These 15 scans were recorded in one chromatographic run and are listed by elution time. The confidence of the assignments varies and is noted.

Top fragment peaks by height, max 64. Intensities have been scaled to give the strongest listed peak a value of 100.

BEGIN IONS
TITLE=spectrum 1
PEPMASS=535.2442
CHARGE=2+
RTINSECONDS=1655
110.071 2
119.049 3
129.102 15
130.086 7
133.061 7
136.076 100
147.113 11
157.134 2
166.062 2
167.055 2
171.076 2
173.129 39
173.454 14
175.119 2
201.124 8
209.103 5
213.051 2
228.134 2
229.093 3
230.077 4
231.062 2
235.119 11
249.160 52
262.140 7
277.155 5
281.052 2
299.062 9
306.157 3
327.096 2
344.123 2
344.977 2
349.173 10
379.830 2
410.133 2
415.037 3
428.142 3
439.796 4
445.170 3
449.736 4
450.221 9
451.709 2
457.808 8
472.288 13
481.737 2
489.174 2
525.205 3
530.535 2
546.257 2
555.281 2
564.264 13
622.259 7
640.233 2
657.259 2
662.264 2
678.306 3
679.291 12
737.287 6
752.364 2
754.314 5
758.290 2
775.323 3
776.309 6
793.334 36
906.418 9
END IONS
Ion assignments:
136.076 imm(Y)
249.160 a2
793.334 y7
129.102 y1-18
564.264 y5
679.291 y6
147.113 y1
349.173 y3
450.221 y4
906.418 y8
262.140 y2
130.086 y1-17
776.309 y7-17
277.155 b2
230.077 internal-NN[Deamidated]
775.323 y7-18
445.170 internal-NN[Deamidated]NT
662.264 y6-17
344.123 internal-NN[Deamidated]N
228.134 internal-LN
546.257 y5-18
Sequence: YLNN[Deamidated]NTSDK 0.98
Mods: deamidation on N4
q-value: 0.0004
Organism: Fusobacterium nucleatum

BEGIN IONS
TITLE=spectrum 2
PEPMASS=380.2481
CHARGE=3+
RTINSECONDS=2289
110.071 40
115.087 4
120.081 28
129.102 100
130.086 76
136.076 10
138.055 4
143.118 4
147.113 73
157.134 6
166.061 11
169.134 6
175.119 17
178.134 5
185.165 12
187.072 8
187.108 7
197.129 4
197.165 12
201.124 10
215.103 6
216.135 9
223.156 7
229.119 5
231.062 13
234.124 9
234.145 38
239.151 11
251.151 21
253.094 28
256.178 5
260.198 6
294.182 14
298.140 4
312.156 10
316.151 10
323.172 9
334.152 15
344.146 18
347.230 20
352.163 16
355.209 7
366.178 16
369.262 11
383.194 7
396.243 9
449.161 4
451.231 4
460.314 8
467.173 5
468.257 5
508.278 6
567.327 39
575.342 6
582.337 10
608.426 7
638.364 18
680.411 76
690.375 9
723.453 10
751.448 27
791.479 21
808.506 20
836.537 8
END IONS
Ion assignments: none made
Sequence: unknown

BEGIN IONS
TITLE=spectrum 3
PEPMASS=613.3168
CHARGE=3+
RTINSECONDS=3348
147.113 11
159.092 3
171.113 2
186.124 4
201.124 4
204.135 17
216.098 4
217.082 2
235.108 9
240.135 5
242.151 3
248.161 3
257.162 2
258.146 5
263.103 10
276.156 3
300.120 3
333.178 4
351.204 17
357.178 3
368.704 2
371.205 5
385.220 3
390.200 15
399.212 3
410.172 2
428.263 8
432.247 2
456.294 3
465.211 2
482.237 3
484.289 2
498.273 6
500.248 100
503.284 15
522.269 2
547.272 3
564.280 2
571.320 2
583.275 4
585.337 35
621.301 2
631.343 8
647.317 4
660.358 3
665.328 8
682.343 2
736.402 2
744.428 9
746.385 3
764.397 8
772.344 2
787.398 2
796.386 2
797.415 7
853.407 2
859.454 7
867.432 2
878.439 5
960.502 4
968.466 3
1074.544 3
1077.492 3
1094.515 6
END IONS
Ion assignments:
503.284 y5
390.200 y4
147.113 y1
744.428 y7
665.328 b6
631.343 y6
764.397 b7
859.454 y8
1094.515 b10
258.146 y2-18
878.439 b8
960.502 y9
647.317 b6-18
333.178 y3
1077.492 b10-17
276.156 y2
746.385 b7-18
1074.544 y10
357.178 internal-DIQ
564.280 b5
736.402 a7
Sequence: SGYNK[Methyl]TVNTDIQLGGEK 0.85
Mods: methylation on K5
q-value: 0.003
Organism: Fusobacterium nucleatum

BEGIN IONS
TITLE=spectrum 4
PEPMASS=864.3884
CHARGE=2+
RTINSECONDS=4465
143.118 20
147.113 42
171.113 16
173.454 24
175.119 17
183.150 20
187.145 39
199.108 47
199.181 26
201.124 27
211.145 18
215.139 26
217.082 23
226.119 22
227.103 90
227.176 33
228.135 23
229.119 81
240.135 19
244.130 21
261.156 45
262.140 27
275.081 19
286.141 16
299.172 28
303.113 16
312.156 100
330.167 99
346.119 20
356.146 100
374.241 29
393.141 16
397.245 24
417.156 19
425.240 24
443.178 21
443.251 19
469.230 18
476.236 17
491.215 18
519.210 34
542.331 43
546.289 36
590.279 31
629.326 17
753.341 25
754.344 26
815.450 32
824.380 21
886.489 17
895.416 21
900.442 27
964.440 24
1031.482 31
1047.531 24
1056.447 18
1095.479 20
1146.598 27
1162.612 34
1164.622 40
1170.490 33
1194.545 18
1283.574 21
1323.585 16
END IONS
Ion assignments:
261.156 y2
147.113 y1
546.289 y5
1031.482 y10-64
374.241 y3
900.442 y9-64
964.440 y9
244.130 y2-17
183.150 a2
1095.479 y10
211.145 b2
469.230 b4
1194.545 y11-64
629.326 y6-64
1323.585 y12-64
Sequence: IPEEYMGDVM[Oxidation]GDLNK picked at isotope +1 0.85; IPEEYM[Oxidation]GDVMGDLNK picked at isotope +1 0.05
Mods: oxidation on M10
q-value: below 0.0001

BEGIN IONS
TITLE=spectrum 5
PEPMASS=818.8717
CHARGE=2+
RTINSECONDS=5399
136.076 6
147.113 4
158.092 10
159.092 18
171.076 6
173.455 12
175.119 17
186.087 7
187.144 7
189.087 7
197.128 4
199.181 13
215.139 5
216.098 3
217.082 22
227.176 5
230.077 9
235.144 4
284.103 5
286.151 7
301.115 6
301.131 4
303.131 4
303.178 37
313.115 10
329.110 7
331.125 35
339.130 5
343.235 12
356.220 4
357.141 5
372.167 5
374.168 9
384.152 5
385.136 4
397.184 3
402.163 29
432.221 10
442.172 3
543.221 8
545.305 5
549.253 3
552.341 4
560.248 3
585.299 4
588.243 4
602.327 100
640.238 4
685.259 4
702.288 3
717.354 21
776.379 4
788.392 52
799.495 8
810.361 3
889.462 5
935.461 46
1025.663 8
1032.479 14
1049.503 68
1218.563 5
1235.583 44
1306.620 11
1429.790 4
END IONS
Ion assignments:
602.327 y5
1049.503 y9
788.392 y7
935.461 y8
1235.583 y10
303.178 y2
331.125 b3
402.163 b4
217.082 b2
717.354 y6
159.092 imm(W)
175.119 y1
1032.479 y9-17
1306.620 y11
313.115 b3-18
158.092 y1-17
432.221 y3
374.168 a4
286.151 y2-17
186.087 internal-NA
189.087 a2
1218.563 y10-17
372.167 internal-NAW
384.152 b4-18
545.305 y4
301.131 internal-WN
385.136 b4-17
588.243 b5
685.259 b6-17
585.299 y5-17
303.131 a3
560.248 a5
810.361 parent-17^2
702.288 b6
Sequence: SENAWNFADGLEQR 0.75; TDNAWNFADGLEQR 0.15

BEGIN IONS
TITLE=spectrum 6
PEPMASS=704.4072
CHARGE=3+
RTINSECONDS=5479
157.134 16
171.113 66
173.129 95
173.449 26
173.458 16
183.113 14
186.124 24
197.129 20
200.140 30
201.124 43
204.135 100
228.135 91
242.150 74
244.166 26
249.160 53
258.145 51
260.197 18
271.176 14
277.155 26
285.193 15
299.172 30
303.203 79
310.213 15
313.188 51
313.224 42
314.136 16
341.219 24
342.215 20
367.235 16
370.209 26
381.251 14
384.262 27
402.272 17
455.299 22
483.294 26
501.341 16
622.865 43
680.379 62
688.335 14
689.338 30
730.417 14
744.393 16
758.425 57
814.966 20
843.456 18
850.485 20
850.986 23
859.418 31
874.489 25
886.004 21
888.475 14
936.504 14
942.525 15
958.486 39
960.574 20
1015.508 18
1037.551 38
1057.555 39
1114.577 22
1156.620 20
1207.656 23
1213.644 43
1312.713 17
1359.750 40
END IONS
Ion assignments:
204.135 y2
758.425 y13^2
299.172 b3
483.294 b5
874.489 y8
186.124 y2-18
850.986 y15^2 iso1
455.299 a5
814.966 y14^2
850.485 y15^2
157.134 a2
271.176 a3
Sequence: AINLAIDKNK[Carbamidomethyl]VIQLAMNGK 0.20; AINLAIDK[Carbamidomethyl]NKVIQLAMNGK 0.15

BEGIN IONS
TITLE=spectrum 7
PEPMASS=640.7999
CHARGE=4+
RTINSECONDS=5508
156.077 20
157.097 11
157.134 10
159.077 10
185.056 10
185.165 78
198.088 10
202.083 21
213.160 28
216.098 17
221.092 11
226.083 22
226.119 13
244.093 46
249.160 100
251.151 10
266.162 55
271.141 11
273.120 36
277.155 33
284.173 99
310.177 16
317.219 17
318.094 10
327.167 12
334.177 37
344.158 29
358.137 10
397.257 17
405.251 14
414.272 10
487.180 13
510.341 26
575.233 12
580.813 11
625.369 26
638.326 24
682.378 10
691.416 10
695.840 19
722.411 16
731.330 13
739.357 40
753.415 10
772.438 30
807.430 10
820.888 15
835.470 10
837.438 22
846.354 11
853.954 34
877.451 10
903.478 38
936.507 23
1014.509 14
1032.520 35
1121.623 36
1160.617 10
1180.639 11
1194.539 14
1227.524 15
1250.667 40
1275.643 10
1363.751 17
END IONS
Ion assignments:
249.160 a2
284.173 y2
266.162 y2-18
244.093 internal-NE
739.357 y12^2
903.478 y7
334.177 b3
1032.520 y8
277.155 b2
772.438 y6
510.341 y4
625.369 y5
638.326 y10^2
226.083 internal-NE-18
695.840 y11^2
397.257 y3
216.098 internal-NE-28
820.888 y13^2
1014.509 y8-18
487.180 internal-NENE
221.092 internal-YG
157.097 internal-GV
271.141 internal-GVN
580.813 y9^2
251.151 internal-IH
1275.643 y10
358.137 internal-NEN
318.094 internal-SN[Deamidated]D
1160.617 y9
Sequence: LYGVNENEYSN[Deamidated]DKEMFDLIHK picked at isotope +1 0.90
Mods: deamidation on N11
Organism: Fusobacterium nucleatum

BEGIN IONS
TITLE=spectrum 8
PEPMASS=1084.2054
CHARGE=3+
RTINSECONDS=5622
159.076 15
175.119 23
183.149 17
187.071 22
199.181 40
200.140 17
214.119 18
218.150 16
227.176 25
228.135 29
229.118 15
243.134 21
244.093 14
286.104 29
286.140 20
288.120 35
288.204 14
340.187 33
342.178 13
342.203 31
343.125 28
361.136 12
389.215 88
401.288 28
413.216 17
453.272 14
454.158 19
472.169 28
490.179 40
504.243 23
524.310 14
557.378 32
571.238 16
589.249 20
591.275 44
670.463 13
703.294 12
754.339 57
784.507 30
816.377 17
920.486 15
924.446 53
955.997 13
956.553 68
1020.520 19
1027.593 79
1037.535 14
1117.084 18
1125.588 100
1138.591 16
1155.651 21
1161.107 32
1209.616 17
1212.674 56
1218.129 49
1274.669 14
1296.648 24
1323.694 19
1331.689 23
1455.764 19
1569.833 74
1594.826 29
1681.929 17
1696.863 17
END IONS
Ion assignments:
1125.588 y22^2
389.215 y4
754.339 y7
924.446 y9
1218.129 y24^2
591.275 y6
490.179 b5
288.120 internal-TGE
340.187 internal-PIE
1161.107 y23^2
228.135 internal-NI
286.104 b3-18
1594.826 y16-18
472.169 b5-18
343.125 b4-18
1296.648 y13
1331.689 y26^2
504.243 y5
187.071 internal-GE
243.134 internal-IE
589.249 b6
286.140 internal-GEV
1020.520 y20^2
1117.084 y22-17^2
214.119 internal-VN
816.377 b8
200.140 y2-18
1209.616 y24-17^2
413.216 internal-NINA
571.238 b6-18
218.150 y2
229.118 internal-EV
159.076 internal-TG
1037.535 y10
453.272 internal-PIEL
524.310 internal-PIELA
1274.669 y25^2
342.178 internal-NIN
955.997 y19^2
703.294 b7
361.136 b4
Sequence: DSTGEVNINAPIELANSSK[Methyl]GTTIGIYSDGNAK 0.80

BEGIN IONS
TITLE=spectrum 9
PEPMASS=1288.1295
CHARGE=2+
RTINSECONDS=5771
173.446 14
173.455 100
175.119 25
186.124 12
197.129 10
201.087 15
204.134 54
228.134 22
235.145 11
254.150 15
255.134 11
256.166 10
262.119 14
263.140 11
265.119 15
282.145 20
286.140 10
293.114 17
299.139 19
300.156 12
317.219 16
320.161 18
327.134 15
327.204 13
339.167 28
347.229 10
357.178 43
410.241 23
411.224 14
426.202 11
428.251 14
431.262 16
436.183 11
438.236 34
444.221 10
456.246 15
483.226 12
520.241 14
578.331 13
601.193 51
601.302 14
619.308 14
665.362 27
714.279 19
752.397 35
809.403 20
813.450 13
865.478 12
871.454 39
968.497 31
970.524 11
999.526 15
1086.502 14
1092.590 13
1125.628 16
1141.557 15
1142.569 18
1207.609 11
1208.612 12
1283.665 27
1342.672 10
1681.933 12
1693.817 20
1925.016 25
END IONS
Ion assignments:
204.134 y2
357.178 b4
752.397 y7
438.236 b5-18
339.167 b4-18
665.362 y6
228.134 internal-AVG
282.145 b3-18
1693.817 y17
320.161 internal-GVY
431.262 y4
317.219 y3
456.246 b5
201.087 b2
601.302 b6-18
428.251 a5
619.308 b6
578.331 y5
327.204 internal-AVGV
186.124 y2-18
483.226 internal-GVYY
1208.612 y11 iso1
300.156 b3
865.478 y8
1207.609 y11
436.183 internal-SSFN
426.202 internal-VYY
256.166 internal-VGV
Sequence: EAVGVYYVGN[Deamidated]GGTVNNNLSSFNIGK picked at isotope +1 0.80

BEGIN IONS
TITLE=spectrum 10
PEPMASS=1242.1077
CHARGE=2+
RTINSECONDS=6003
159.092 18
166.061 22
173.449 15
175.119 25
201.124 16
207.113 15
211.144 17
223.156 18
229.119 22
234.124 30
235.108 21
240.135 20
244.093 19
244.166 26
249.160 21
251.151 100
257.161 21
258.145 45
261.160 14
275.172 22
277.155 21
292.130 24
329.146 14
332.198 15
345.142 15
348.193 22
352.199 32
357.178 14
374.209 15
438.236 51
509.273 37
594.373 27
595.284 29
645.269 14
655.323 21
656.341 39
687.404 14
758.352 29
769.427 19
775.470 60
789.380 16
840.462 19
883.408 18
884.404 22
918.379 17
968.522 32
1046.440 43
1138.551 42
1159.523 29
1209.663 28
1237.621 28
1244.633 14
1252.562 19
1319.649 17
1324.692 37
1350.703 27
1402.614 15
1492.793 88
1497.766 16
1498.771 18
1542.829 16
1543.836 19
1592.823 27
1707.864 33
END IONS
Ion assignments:
251.151 b2
438.236 y3
258.145 y2-17
1046.440 b8
656.341 y5
1324.692 y13
509.273 y4
352.199 b3
968.522 y9
758.352 b6
1159.523 b9
595.284 b5
1209.663 y12
275.172 y2
257.161 y2-18
769.427 y6
244.093 internal-N[Deamidated]GA
840.462 y7
223.156 a2
918.379 b7
332.198 internal-ALF
1402.614 b12
345.142 internal-TNE
357.178 internal-QLN[Deamidated]
Sequence: LHTNEYC[Carbamidomethyl]QLN[Deamidated]GAIGAALFAYQK 0.50; IHTNEYC[Carbamidomethyl]QLN[Deamidated]GAIGAALFAYQK 0.50

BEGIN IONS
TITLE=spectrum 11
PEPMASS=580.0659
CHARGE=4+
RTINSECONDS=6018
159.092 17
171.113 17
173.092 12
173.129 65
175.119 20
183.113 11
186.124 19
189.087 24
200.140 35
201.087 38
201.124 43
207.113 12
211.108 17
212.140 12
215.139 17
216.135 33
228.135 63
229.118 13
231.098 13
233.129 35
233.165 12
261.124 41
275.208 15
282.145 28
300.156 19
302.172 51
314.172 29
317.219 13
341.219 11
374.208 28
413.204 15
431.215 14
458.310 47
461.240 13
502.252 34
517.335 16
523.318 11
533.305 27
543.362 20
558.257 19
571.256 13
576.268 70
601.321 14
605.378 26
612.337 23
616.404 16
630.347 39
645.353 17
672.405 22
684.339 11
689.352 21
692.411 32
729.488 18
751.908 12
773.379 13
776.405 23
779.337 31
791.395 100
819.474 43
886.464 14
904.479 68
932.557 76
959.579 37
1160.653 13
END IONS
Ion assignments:
228.135 b2
200.140 a2
211.108 b2-17
645.353 y11^2
275.208 y2
1160.653 y10
571.256 b5-18
751.908 y13^2
523.318 y9^2
684.339 b6-18
Sequence: NLMETILNVEN[Deamidated]SDKDIVIKK 0.80

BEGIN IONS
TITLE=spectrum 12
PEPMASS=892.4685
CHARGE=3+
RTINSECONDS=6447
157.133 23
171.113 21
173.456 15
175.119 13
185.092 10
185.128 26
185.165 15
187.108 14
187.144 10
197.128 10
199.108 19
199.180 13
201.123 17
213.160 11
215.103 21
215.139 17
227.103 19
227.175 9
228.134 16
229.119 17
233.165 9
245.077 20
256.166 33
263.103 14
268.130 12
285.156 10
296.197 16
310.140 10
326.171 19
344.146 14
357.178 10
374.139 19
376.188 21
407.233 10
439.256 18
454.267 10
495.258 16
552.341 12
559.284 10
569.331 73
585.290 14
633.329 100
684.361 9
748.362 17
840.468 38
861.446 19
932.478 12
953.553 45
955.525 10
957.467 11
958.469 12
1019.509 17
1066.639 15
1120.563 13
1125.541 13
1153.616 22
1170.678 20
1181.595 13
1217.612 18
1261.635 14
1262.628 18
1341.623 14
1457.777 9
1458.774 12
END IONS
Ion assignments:
633.329 y5
569.331 y5-64
953.553 b9
840.468 b8
256.166 b3
185.128 b2
157.133 a2
1153.616 y11-64
376.188 internal-LFD
326.171 internal-PEV
374.139 internal-PEM[Oxidation]
861.446 y7
439.256 internal-PEVI
1217.612 y11
1019.509 y9
748.362 y6
1066.639 b10
585.290 internal-PTSALD
1120.563 y10
932.478 y8
552.341 internal-PEVIL
1458.774 b13 iso1
454.267 internal-KPEV
407.233 y3
357.178 internal-PTSA
1457.777 b13
684.361 y6-64
Sequence: ALAMKPEVILFDEPTSALDPEM[Oxidation]IK picked at isotope +1 0.99
Mods: oxidation on M22
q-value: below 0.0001
Organism: Fusobacterium nucleatum

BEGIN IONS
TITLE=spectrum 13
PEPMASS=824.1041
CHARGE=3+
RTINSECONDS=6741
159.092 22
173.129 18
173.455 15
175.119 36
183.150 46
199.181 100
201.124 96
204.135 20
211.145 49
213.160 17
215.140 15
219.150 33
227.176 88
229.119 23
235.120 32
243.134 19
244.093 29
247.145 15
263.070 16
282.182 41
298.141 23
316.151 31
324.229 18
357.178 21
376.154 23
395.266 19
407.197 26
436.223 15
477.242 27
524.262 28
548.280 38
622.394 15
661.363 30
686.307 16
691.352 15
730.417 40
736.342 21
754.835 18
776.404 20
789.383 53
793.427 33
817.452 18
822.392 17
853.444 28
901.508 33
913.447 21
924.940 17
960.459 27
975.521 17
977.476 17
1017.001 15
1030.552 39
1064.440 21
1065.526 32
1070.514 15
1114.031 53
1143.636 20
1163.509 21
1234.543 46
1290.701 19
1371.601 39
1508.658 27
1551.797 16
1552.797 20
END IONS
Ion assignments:
201.124 b2
730.417 y6
316.151 b3
407.197 y3
298.141 b3-18
1552.797 y14 iso1
776.404 y14^2
173.129 a2
1551.797 y14
Sequence: ISDIDM[Oxidation]LIPHQASVAMPLIMEK picked at isotope +2 0.40

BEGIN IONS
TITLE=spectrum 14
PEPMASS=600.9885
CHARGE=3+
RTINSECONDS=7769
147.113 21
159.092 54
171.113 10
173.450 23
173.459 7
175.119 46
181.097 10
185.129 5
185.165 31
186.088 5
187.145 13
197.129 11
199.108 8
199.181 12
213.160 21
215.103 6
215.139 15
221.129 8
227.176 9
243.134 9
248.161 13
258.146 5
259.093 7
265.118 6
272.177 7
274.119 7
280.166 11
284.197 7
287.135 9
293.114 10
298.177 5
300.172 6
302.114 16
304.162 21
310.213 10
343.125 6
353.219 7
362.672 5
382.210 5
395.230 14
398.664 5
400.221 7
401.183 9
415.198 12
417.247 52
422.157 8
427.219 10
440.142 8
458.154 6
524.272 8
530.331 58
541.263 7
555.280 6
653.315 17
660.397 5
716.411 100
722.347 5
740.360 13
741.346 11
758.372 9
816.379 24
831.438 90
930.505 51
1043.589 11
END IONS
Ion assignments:
716.411 y5
831.438 y6
530.331 y4
159.092 imm(W)
417.247 y3
930.505 y7
175.119 y1
185.165 a2
213.160 b2
304.162 y2
302.114 internal-DW
215.139 internal-IE-28
740.360 b8-18
415.198 internal-DWL
199.181 internal-LI-28
1043.589 y8
741.346 b8-17
287.135 y2-17
758.372 b8
227.176 internal-LI
243.134 internal-IE
401.183 internal-VDW
274.119 internal-DW-28
400.221 y3-17
272.177 internal-WL-28
284.197 b3
300.172 internal-WL
215.103 internal-VD
186.088 internal-AN
185.129 internal-LA
Sequence: VLANN[Deamidated]SSAIVDWLIER 0.50; VLAN[Deamidated]NSSAIVDWLIER 0.45
Organism: Fusobacterium nucleatum

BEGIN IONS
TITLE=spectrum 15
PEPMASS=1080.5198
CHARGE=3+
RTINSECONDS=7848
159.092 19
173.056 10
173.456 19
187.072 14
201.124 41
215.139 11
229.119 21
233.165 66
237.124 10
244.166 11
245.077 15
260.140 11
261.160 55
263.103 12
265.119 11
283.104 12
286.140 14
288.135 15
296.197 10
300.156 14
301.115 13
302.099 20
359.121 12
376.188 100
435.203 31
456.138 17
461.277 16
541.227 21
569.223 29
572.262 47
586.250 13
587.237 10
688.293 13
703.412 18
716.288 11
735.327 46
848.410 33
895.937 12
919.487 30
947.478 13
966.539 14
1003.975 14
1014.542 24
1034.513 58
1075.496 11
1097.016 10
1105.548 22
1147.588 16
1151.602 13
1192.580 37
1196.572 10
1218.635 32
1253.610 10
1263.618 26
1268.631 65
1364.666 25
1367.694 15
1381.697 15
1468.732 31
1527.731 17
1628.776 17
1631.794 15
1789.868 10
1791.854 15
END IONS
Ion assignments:
1034.513 y9
1218.635 y11
1468.732 y13
919.487 y8
569.223 b6-17
1364.666 y12-17
302.099 b3
159.092 imm(W)
703.412 y6
456.138 b5-17
1147.588 y10
461.277 internal-FIVT
1631.794 y14
1381.697 y12
300.156 internal-AID
301.115 internal-EGN
586.250 b6
359.121 b4
283.104 internal-EGN-18
716.288 b7-17
173.056 b2
1196.572 y21^2
1789.868 y16
Sequence: GDEGNIFIVTWTDGTYSYAIDTDRAELSK picked at isotope +2 0.95
Mods: none
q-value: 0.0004
Organism: Fusobacterium nucleatum
Probable second peptide in the scan: LFDIGEGDEVITSAYTYTASASVIYHC[Carbamidomethyl]GAK, charge 3, m/z 1080.18; its peaks: b2 261.160, b3 376.188, y4 435.203, y5 572.262, y6 735.327, y7 848.410, y8 947.478, b10 1075.496, y10 1105.548, y11 1192.580, y12 1263.618, y14 1527.731, y15 1628.776

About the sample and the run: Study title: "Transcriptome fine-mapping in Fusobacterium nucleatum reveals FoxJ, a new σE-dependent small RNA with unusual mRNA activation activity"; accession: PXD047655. In terms of species, the sample is from Fusobacterium nucleatum subsp. nucleatum ATCC 23726. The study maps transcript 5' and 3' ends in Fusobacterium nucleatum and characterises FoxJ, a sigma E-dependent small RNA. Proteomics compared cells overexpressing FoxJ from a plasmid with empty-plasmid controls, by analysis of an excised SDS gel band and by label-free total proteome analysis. Sample details: strain: ATCC 23726; material: cells; genome: NZ_CP028109.1. enzyme=trypsin. MS2 spectra: HCD, acquired on Orbitrap Fusion.